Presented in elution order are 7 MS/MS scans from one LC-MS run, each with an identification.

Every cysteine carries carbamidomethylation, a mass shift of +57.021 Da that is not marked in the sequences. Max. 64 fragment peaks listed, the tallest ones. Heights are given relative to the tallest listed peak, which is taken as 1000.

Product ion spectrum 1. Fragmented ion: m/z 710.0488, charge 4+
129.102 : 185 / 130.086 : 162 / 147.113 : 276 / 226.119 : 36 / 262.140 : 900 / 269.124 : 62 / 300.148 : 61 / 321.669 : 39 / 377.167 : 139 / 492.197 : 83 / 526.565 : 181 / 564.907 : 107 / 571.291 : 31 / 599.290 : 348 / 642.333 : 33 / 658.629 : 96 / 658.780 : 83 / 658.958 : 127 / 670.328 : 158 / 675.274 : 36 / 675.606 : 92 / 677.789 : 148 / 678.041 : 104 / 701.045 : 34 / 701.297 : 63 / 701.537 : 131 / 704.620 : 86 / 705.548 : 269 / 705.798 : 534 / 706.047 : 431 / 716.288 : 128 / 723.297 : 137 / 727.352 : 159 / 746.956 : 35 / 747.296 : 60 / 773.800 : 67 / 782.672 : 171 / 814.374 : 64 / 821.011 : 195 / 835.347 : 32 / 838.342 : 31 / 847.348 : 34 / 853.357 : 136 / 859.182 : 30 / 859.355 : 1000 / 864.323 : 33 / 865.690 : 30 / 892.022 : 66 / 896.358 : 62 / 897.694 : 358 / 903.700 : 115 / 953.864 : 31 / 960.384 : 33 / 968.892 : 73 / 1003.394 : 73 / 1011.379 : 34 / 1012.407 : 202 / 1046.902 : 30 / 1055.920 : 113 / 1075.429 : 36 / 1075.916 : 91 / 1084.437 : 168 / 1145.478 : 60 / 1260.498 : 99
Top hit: ERAAGGGAGSSEDDAQSRRDEQDDDDK (90%)
Explained peaks:
- 147.113: y1
- 262.140: y2
- 377.167: y3
- 492.197: y4
- 864.323: y7
- 526.565: y13^3
- 564.907: y14^3
- 968.892: y16^2
- 1012.407: y17^2
- 675.274: y17^3
- 1055.920: y18^2
- 1084.437: y19^2
- 723.297: y19^3
- 677.789: y26^4
- 599.290: b7
- 300.148: b7^2
- 670.328: b8
- 727.352: b9
- 814.374: b10
- 1145.478: b13
- 1260.498: b14
- 658.629: b20^3
- 782.672: b23^3
- 821.011: b24^3
- 859.355: b25^3
- 897.694: b26^3
- 129.102: y1-18
- 130.086: y1-17
- 838.342: y14-17^2
- 960.384: y16-17^2
- 1003.394: y17-18^2
- 1075.429: y19-18^2
- 1075.916: y19-17^2
- 269.124: b2-17
- 571.291: a7
- 642.333: a8
- 705.548: prec-18^4
- 705.798: prec-17^4
- 658.958: b20^3+i
- 678.041: y26^4+i
- 706.047: prec-17^4+i

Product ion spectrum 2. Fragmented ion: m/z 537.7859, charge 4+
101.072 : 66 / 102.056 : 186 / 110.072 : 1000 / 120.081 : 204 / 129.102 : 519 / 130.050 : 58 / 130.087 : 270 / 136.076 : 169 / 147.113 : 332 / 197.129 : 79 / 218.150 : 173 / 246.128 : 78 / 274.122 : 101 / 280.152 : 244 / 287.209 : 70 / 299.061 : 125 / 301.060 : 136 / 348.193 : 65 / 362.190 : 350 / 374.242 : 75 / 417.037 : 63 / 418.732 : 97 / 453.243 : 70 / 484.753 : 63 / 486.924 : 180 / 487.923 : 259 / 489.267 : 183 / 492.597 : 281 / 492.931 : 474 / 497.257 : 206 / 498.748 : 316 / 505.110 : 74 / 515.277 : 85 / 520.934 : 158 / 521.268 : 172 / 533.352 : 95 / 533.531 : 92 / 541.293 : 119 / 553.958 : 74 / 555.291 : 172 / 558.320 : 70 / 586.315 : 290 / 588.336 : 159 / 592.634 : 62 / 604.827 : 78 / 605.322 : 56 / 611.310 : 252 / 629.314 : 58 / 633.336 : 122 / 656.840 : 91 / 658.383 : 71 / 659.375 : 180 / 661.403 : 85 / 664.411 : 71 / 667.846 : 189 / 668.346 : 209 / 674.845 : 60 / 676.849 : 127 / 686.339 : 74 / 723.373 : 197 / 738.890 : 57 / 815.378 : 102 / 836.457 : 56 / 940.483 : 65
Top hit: RINMAHLCIVGSHAVN[Deamidated]GVAK (99%)
Explained peaks:
- 147.113: y1
- 218.150: y2
- 374.242: y4
- 489.267: y5
- 588.336: y6
- 659.375: y7
- 940.483: y10
- 656.840: y13^2
- 515.277: b4
- 586.315: b5
- 723.373: b6
- 362.190: b6^2
- 836.457: b7
- 418.732: b7^2
- 498.748: b8^2
- 555.291: b9^2
- 604.827: b10^2
- 633.336: b11^2
- 676.849: b12^2
- 497.257: b13^3
- 520.934: b14^3
- 553.958: b15^3
- 611.310: b17^3
- 129.102: y1-18
- 130.087: y1-17
- 667.846: b12-18^2
- 558.320: a5
- 533.531: prec-17^4
- 246.128: int. LC-28
- 274.122: int. LC
- 110.072: imm(H)
- 521.268: b14^3+i
- 668.346: b12-18^2+i

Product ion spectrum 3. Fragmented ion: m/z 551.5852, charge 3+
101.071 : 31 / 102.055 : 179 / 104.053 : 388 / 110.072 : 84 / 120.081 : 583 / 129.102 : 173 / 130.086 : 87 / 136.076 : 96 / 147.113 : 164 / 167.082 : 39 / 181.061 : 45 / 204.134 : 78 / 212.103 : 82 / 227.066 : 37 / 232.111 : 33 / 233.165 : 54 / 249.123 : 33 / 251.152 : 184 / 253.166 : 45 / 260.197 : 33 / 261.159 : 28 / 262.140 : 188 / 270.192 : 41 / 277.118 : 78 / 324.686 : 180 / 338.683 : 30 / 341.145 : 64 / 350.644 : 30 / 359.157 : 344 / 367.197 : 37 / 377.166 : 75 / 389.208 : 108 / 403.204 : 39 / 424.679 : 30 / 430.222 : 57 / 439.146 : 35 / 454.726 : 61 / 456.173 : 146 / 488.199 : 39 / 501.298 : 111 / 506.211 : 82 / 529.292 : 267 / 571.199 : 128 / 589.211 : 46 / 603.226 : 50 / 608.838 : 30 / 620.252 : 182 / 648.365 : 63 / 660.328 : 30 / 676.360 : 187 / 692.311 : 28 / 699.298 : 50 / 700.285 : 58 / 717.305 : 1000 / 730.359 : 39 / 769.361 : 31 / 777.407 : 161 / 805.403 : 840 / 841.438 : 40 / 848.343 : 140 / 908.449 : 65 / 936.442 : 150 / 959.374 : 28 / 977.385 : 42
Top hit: LRCVFEMPNEN[Deamidated]DK (99%)
Explained peaks:
- 147.113: y1
- 262.140: y2
- 377.166: y3
- 506.211: y4
- 620.252: y5
- 717.305: y6
- 359.157: y6^2
- 848.343: y7
- 424.679: y7^2
- 977.385: y8
- 270.192: b2
- 430.222: b3
- 529.292: b4
- 676.360: b5
- 338.683: b5^2
- 805.403: b6
- 403.204: b6^2
- 936.442: b7
- 129.102: y1-18
- 130.086: y1-17
- 488.199: y4-18
- 603.226: y5-17
- 699.298: y6-18
- 700.285: y6-17
- 350.644: y6-17^2
- 959.374: y8-18
- 253.166: b2-17
- 501.298: a4
- 648.365: a5
- 777.407: a6
- 908.449: a7
- 212.103: int. PN
- 249.123: int. FE-28
- 277.118: int. FE
- 341.145: int. PNE
- 456.173: int. PNEN[Deamidated]
- 571.199: int. PNEN[Deamidated]D
- 102.055: imm(E)
- 104.053: imm(M)
- 120.081: imm(F)

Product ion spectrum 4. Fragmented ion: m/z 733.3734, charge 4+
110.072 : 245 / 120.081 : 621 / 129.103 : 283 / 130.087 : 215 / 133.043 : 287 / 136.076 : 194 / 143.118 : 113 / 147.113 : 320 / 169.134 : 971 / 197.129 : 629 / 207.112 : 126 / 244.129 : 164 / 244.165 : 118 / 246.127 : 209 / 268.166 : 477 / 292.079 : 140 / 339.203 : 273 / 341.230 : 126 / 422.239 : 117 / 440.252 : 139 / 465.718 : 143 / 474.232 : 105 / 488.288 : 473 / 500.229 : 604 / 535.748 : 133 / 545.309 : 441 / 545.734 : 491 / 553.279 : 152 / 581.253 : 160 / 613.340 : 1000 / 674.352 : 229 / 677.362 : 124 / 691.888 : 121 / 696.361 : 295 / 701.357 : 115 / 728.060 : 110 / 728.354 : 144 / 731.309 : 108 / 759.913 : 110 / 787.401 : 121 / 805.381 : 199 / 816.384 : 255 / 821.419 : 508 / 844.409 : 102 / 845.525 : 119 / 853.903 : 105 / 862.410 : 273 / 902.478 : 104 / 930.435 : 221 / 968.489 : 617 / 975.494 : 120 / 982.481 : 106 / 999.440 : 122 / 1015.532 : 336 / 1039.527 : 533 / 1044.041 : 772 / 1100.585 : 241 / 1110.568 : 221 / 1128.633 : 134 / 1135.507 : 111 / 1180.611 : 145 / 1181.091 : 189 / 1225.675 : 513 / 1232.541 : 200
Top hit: PVAATMCIGPEGDLHGVPPGECAVRLVK (90%)
Explained peaks:
- 147.113: y1
- 1128.633: y10
- 1225.675: y11
- 613.340: y11^2
- 759.913: y14^2
- 902.478: y17^2
- 1015.532: y19^2
- 677.362: y19^3
- 1044.041: y20^2
- 696.361: y20^3
- 1100.585: y21^2
- 1180.611: y22^2
- 787.401: y22^3
- 197.129: b2
- 268.166: b3
- 339.203: b4
- 440.252: b5
- 844.409: b8
- 129.103: y1-18
- 130.087: y1-17
- 422.239: b5-18
- 553.279: b6-18
- 169.134: a2
- 244.129: int. AAT
- 292.079: int. MC
- 110.072: imm(H)
- 133.043: imm(C(cam))

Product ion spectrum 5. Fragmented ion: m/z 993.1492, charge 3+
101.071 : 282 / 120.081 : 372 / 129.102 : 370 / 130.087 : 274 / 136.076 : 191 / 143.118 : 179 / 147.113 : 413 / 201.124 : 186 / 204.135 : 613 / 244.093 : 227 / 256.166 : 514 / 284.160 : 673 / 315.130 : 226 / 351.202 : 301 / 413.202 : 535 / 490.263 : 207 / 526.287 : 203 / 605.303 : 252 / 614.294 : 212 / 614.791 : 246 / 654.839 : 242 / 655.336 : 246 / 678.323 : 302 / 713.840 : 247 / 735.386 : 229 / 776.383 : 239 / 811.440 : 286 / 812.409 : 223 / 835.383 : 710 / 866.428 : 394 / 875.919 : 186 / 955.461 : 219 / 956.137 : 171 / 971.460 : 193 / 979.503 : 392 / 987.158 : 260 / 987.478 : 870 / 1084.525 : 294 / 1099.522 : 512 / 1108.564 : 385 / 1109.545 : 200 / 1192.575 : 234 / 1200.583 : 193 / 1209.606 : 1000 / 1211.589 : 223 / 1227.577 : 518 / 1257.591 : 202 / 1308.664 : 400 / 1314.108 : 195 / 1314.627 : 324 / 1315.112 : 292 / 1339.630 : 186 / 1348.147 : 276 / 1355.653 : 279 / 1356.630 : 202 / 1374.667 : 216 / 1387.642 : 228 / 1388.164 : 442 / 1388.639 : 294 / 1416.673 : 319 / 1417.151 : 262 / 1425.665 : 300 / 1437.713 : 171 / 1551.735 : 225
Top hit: [Acetyl]-AGIELERCQQQANEVTEIMRNNFGK (99%)
Explained peaks:
- 147.113: y1
- 204.135: y2
- 351.202: y3
- 735.386: y6
- 866.428: y7
- 979.503: y8
- 490.263: y8^2
- 1108.564: y9
- 1209.606: y10
- 605.303: y10^2
- 1308.664: y11
- 654.839: y11^2
- 1437.713: y12
- 1551.735: y13
- 776.383: y13^2
- 875.919: y15^2
- 955.461: y24^3
- 284.160: b3
- 413.202: b4
- 526.287: b5
- 655.336: b6
- 811.440: b7
- 971.460: b8
- 1099.522: b9
- 1227.577: b10
- 614.294: b10^2
- 1355.653: b11
- 678.323: b11^2
- 713.840: b12^2
- 835.383: b14^2
- 1314.108: b22^2
- 1387.642: b23^2
- 129.102: y1-18
- 130.087: y1-17
- 1192.575: y10-17
- 256.166: a3
- 987.478: prec-17^3
- 201.124: int. VT
- 244.093: int. NE
- 315.130: int. ANE
- 101.071: imm(Q)
- 120.081: imm(F)
- 614.791: b10^2+i

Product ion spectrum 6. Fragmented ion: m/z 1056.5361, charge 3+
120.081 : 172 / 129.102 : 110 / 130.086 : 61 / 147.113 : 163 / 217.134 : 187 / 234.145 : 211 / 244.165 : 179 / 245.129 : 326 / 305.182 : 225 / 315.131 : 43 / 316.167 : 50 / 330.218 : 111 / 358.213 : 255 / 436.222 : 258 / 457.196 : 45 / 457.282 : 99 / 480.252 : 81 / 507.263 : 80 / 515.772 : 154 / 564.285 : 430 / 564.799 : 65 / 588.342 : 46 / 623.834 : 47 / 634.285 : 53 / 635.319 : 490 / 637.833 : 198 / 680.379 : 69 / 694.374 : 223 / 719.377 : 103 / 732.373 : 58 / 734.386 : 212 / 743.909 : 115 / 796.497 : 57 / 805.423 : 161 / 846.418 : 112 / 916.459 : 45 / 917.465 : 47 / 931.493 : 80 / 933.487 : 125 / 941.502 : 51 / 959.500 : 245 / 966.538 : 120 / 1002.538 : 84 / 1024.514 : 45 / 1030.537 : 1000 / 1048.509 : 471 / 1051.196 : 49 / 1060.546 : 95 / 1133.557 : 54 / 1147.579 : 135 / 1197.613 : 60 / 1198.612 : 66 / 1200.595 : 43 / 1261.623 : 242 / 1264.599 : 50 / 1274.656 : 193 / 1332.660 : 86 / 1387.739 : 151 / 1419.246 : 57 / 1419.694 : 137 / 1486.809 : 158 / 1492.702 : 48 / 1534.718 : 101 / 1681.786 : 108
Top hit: RVSM[Oxidation]ELGGLAPFIVFDSANVDQAVAGAMASK (99%)
Explained peaks:
- 147.113: y1
- 234.145: y2
- 305.182: y3
- 436.222: y4
- 507.263: y5
- 564.285: y6
- 635.319: y7
- 734.386: y8
- 805.423: y9
- 933.487: y10
- 1048.509: y11
- 1147.579: y12
- 1261.623: y13
- 1332.660: y14
- 1419.694: y15
- 1534.718: y16
- 1681.786: y17
- 732.373: b6
- 846.418: b8
- 959.500: b9
- 480.252: b9^2
- 1030.537: b10
- 515.772: b10^2
- 1274.656: b12
- 637.833: b12^2
- 1387.739: b13
- 694.374: b13^2
- 1486.809: b14
- 743.909: b14^2
- 1060.546: b20^2
- 129.102: y1-18
- 130.086: y1-17
- 245.129: y5-18^2
- 916.459: y10-17
- 120.081: b2-17^2
- 966.538: b10-64
- 1002.538: a10
- 315.131: int. DQA
- 316.167: int. APF
- 358.213: int. PFI
- 457.282: int. PFIV
- 719.377: int. PFIVFD
- 917.465: y10-17+i

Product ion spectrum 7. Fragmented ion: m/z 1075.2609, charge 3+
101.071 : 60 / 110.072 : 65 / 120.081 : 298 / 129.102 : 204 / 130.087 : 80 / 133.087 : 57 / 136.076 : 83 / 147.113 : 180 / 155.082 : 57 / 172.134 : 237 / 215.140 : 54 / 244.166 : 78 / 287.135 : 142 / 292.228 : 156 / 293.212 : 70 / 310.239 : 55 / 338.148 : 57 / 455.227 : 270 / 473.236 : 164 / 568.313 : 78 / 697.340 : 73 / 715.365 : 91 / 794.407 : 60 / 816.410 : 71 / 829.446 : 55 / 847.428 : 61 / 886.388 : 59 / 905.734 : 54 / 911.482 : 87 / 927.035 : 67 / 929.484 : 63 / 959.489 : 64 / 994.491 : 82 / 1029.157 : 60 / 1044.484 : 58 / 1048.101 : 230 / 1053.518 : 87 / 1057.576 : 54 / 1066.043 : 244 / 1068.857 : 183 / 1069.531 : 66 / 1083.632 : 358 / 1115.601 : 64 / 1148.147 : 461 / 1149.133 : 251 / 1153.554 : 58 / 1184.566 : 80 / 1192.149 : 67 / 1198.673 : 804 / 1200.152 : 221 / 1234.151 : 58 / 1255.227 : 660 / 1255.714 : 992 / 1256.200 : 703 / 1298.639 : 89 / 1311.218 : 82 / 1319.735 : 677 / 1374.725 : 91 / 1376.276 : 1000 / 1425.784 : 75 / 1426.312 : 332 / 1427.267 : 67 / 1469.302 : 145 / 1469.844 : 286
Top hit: GAASSVLELTEAELVTAEAVRSVWQRILPK (90%)
Explained peaks:
- 147.113: y1
- 244.166: y2
- 927.035: y16^2
- 1048.101: y18^2
- 1083.632: y19^2
- 1148.147: y20^2
- 1198.673: y21^2
- 1255.227: y22^2
- 1319.735: y23^2
- 1376.276: y24^2
- 287.135: b4
- 473.236: b6
- 715.365: b8
- 929.484: b10
- 129.102: y1-18
- 130.087: y1-17
- 1311.218: y23-17^2
- 455.227: b6-18
- 568.313: b7-18
- 911.482: b10-18
- 101.071: a2
- 215.140: int. LT

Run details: Sample source (organism): Homo sapiens. Conditions of this sample: method: Q Exactive, LC-MS/MS. Peptides were produced with trypsin as the protease. How were the ions fragmented? By HCD.